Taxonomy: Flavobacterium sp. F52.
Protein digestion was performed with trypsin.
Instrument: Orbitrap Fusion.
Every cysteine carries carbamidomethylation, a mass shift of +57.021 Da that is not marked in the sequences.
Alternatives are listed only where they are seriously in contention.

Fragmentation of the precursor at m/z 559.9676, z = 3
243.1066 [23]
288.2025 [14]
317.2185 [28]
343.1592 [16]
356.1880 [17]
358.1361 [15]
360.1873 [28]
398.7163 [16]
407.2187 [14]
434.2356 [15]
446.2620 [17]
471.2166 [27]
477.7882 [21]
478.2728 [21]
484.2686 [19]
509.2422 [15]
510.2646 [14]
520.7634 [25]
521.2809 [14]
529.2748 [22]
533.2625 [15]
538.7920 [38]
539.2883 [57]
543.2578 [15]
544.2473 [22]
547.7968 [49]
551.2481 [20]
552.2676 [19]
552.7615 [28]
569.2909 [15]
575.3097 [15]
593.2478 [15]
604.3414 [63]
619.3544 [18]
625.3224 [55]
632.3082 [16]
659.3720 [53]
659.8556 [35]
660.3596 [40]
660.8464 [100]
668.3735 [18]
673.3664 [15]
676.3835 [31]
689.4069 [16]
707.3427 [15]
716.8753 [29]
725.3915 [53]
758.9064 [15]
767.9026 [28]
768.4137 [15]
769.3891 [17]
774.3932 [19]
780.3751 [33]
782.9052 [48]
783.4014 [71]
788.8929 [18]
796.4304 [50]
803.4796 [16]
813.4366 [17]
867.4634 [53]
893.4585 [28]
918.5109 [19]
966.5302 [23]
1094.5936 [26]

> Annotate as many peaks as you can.
* 317.2185 = y3 +IGK
* 446.2620 = y4 +E
* 659.3720 = y6 +NV
* 796.4304 = y7 +H
* 398.7163 = y7(2+)
* 867.4634 = y8 +A
* 434.2356 = y8(2+)
* 966.5302 = y9 +V
* 1094.5936 = y10 +Q
* 547.7968 = y10(2+)
* 604.3414 = y11(2+) +I
* 668.3735 = y12(2+) +Q
* 725.3915 = y13(2+) +N
* 782.9052 = y14(2+) +D
* 343.1592 = b3 +LDN
* 471.2166 = b4 +Q
* 510.2646 = b9(2+)
* 538.7920 = y10-H2O(2+)
* 539.2883 = y10-NH3(2+)
* 659.8556 = y12-NH3(2+)
* 716.8753 = y13-NH3(2+)
* 774.3932 = y14-NH3(2+)
* 243.1066 = int(NQ)
* 358.1361 = int(DNQ)
* 660.3596 = y12-NH3(2+) M+1
* 783.4014 = y14(2+) M+1

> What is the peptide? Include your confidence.
LDNQIQVAHNVEIGK (very strong)

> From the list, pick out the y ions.
y3, y4, y6, y7, y8, y9, y10, y11, y12, y13 and y14.

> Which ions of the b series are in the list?
b3, b4 and b9.